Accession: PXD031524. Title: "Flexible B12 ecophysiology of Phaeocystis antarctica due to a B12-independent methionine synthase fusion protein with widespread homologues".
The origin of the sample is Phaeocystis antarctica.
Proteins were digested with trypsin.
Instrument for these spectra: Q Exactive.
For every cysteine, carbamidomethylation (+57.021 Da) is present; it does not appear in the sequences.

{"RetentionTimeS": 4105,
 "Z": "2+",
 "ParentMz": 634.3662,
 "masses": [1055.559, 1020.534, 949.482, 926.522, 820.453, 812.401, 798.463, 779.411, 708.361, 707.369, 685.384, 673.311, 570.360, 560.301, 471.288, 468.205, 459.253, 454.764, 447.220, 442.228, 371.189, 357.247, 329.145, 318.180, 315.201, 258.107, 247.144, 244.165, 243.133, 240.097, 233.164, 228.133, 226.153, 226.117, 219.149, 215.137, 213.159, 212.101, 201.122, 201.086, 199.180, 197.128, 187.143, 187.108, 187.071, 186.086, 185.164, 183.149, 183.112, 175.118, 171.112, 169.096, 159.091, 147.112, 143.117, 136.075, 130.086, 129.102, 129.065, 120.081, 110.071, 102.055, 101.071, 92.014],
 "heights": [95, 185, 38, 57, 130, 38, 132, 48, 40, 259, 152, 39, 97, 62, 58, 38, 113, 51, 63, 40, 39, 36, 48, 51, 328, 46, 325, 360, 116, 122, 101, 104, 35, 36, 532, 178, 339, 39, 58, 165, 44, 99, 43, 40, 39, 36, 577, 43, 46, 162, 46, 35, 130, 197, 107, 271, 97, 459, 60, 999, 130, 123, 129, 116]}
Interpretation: VLEQLDVNLPK
Probability: 99%
PTMs: none
Calculated mass: 1266.7184 Da
Error: -0.4 ppm
Bond coverage: 9 of 10
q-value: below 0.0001
Species: Phaeocystis antarctica
What each peak is: 101.071 (Q immonium); 102.055 (E immonium); 129.102 (y1-H2O); 130.086 (y1-NH3); 147.112 (y1); 185.164 (a2); 213.159 (b2); 226.153 (y2-H2O); 244.165 (y2); 329.145 (int(DVN)); 357.247 (y3); 371.189 (int(LEQ)); 442.228 (int(LDVN)); 454.764 (y8-H2O(2+)); 471.288 (y4); 570.360 (y5); 685.384 (y6); 779.411 (b7-H2O); 798.463 (y7); 926.522 (y8); 1055.559 (y9)